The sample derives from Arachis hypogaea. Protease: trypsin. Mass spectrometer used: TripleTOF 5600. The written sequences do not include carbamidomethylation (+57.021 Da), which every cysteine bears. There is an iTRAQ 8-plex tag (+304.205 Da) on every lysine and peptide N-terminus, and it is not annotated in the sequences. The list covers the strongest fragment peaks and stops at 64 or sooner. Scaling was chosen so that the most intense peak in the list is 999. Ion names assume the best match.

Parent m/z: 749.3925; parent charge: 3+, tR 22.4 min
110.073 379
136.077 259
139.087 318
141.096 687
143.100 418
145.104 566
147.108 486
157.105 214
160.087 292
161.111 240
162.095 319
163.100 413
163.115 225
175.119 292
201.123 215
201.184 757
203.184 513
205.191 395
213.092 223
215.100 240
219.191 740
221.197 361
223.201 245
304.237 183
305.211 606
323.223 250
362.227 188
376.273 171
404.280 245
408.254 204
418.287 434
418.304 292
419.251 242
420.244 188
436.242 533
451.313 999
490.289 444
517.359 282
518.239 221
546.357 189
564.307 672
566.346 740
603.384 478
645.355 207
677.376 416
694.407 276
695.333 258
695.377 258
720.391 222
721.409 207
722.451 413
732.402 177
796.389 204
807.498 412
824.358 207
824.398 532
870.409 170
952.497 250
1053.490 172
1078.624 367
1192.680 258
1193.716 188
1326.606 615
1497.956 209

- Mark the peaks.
  - y1, 451.31
- y2, 566.35
- y3, 694.41
- y4, 807.50
- b2, 564.31
- b4, 824.40
- b6, 1053.49
- b9, 1326.61
- y3-NH3, 677.38
- a1, 408.25
- whole tag, 305.21

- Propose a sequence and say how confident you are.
  MQMEQTESGILQDK (confidence 99%)

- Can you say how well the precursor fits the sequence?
  Theoretical m/z = 749.3921, thus error = +0.6 ppm.

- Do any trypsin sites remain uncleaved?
  No site was missed.

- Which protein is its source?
  Glutathione hydrolase (Ahy_A10g050122, A0A445B8M8), residues 193 to 206; number of other genes with the same peptide: 1.

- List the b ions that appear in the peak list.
  b2, b4, b6 and b9.